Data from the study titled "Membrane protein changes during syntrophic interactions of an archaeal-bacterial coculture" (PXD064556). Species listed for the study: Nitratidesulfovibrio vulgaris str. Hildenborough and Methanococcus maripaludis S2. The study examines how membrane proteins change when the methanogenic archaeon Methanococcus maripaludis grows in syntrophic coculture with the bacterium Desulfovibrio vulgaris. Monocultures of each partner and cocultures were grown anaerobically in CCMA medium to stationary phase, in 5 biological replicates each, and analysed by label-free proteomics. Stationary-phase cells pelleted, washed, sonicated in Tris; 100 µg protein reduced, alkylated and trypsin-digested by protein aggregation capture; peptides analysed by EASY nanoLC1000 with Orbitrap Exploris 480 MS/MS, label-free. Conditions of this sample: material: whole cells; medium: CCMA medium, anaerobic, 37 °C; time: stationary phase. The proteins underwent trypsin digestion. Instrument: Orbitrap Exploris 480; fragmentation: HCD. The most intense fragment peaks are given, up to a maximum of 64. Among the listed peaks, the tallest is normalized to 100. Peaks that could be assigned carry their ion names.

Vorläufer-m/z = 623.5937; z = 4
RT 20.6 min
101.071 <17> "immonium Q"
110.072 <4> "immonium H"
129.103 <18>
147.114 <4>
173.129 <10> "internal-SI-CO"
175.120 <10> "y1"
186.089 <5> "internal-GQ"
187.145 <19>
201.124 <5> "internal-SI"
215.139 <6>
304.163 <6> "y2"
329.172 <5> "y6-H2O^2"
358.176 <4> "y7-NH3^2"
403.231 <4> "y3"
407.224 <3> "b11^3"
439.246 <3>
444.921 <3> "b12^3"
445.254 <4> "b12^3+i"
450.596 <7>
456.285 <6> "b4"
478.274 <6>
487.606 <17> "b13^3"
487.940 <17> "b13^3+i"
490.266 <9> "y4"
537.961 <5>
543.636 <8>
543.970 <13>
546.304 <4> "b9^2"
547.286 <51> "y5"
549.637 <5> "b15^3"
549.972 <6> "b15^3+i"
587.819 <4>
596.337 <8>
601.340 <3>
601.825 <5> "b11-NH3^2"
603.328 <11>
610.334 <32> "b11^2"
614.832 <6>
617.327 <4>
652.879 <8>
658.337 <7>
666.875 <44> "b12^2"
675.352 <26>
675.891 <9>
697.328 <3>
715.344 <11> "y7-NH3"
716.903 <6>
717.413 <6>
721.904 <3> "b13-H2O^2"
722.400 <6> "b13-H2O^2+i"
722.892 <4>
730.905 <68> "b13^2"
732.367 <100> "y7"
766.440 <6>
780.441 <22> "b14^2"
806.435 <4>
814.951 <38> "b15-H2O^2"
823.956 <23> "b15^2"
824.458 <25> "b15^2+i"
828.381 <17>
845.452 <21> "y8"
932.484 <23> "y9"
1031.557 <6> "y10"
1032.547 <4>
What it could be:
  KVLDVHRQDGALQVSIGQGSVER: 99%
Mods: none
Chemical formula: C105H179N35O35
Error: +6.2 ppm
Share of listed intensity explained: 73%
Cleavages seen: 13 of 22
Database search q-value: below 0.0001
Source protein: Anaerobic glycerol-3-phosphate dehydrogenase, B subunit, putative (DVU_1939, Q72AQ3)
Species: Nitratidesulfovibrio vulgaris
Measured neutral mass: 2490.346 Da